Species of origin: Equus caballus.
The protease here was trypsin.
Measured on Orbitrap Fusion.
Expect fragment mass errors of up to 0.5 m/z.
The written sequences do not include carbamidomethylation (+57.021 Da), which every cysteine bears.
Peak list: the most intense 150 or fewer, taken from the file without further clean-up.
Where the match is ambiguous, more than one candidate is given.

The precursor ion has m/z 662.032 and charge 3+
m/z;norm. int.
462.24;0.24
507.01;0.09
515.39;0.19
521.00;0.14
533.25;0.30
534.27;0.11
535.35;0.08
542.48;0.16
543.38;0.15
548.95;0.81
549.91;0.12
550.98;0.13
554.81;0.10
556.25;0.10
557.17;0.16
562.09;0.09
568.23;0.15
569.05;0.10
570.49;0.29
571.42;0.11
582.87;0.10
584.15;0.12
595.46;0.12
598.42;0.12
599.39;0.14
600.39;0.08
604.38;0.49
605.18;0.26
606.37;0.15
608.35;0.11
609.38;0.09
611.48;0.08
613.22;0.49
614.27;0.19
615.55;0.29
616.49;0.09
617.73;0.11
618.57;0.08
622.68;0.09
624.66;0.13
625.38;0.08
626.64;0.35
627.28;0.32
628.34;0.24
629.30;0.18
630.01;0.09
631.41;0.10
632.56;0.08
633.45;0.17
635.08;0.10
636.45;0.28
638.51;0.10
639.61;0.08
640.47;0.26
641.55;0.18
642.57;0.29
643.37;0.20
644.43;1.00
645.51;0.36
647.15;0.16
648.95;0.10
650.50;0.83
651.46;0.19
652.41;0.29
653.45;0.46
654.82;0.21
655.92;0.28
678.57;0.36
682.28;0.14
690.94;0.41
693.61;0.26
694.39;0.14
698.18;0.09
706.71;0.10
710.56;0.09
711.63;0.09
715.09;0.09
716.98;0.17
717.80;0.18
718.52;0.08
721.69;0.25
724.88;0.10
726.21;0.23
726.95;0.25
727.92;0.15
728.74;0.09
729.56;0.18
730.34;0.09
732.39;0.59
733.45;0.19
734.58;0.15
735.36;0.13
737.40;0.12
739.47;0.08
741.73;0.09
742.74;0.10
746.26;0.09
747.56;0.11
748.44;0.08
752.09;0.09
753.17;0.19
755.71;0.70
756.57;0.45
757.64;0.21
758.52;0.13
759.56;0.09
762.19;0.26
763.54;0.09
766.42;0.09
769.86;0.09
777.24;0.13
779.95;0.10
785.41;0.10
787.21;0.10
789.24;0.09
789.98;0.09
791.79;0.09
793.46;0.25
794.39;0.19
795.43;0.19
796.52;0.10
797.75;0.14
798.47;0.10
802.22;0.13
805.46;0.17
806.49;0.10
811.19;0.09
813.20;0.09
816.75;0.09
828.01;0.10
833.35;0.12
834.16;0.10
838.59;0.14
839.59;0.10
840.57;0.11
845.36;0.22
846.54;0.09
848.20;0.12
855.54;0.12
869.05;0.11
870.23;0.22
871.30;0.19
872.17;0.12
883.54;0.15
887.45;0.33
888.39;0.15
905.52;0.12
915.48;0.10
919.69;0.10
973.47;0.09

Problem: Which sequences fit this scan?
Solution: ATKLEVLQQQLQAASEAR
Conf.: near certain, 99%

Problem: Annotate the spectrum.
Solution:
mz,ion
462.24,y4
533.25,y5
604.38,y6
732.39,y7
973.47,y9
755.71,b7
883.54,b8
627.28,b11²⁺
690.94,b12²⁺
534.27,y5 13C
605.18,y6 13C
733.45,y7 13C

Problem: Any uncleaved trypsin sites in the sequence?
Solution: 1 missed: after K3.